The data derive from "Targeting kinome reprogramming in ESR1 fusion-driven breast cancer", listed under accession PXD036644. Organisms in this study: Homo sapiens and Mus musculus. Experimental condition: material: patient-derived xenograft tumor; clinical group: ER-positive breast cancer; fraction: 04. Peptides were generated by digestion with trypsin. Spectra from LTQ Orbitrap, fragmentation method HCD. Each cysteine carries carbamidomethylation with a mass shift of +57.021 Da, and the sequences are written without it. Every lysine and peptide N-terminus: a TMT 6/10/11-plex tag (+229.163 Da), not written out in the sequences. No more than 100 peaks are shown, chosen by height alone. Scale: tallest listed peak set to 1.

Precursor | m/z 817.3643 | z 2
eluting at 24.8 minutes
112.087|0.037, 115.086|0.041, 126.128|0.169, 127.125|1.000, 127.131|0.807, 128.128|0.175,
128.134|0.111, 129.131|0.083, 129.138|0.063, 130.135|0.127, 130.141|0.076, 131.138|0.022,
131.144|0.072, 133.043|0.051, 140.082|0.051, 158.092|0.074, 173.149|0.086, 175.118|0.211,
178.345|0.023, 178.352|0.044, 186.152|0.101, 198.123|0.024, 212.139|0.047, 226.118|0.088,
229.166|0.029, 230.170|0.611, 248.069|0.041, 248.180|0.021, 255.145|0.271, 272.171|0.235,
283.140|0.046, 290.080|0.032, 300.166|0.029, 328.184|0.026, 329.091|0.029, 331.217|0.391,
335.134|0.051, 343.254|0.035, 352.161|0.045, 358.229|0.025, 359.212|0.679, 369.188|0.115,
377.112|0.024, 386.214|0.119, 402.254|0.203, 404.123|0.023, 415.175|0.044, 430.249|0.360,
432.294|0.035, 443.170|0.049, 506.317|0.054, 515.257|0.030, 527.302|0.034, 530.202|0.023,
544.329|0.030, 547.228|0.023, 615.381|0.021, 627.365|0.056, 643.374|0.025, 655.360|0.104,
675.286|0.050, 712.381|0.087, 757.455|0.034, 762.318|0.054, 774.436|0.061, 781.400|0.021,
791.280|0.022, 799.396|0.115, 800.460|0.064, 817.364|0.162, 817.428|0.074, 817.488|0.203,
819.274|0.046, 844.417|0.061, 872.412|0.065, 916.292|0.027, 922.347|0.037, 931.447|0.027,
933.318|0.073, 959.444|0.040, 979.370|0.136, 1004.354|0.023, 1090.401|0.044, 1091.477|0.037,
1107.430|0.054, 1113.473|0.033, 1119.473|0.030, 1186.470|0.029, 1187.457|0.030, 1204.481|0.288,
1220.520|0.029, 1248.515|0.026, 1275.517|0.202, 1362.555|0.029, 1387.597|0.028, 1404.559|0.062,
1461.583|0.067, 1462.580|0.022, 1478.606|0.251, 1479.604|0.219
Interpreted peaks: 175.12 is y1+ +R, 272.17 is y2+ +P, 386.21 is y3+ +N, 515.26 is y4+ +E, 675.29 is y5+ +C, 762.32 is y6+ +S, 922.35 is y7+ +C, 979.37 is y8+ +G, 1107.43 is y9+ +Q, 1204.48 is y10+ +P, 1275.52 is y11+ +A, 359.21 is b1+ +E, 430.25 is b2+ +A, 527.30 is b3+ +P, 655.36 is b4+ +Q, 712.38 is b5+ +G, 872.41 is b6+ +C, 959.44 is b7+ +S, 1119.47 is b8+ +C, 1248.52 is b9+ +E, 1362.56 is b10+ +N, 158.09 is y1-NH3+, 255.15 is y2-NH3+, 369.19 is y3-NH3+, 1090.40 is y9-NH3+, 1186.47 is y10-H2O+, 1187.46 is y10-NH3+, 331.22 is a1+, 402.25 is a2+, 627.37 is a4+, 844.42 is a6+, 931.45 is a7+, 1091.48 is a8+, 1220.52 is a9+, 817.36 is p++, 198.12 is internal PQ-CO, 226.12 is internal PQ, 248.07 is internal CS, 283.14 is internal PQG, 290.08 is internal CE, 377.11 is internal SCE, 404.12 is internal CEN, 443.17 is internal PQGC, 530.20 is internal PQGCS, 112.09 is imm. R-NH3, 133.04 is imm. C(cam), 230.17 is whole tag, 126.13 is tag reporter, 127.13 is tag reporter, 127.13 is tag reporter, 128.13 is tag reporter, 128.13 is tag reporter, 129.13 is tag reporter, 129.14 is tag reporter, 130.14 is tag reporter, 130.14 is tag reporter, 131.14 is tag reporter, 131.14 is tag reporter
Peptide: EAPQGCSCENPR [99%]
Formula: C61[13C]4H105N20[15N]O24S2; Monoisotopic mass: 1632.7187 Da; Mass error: -2.9 ppm; Intensity explained: 78%; Bond coverage: 11 of 11; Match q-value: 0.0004; Precursor neutral mass: 1632.714 Da; Peptide ends: one end was not made by the enzyme; Order taken from the database: none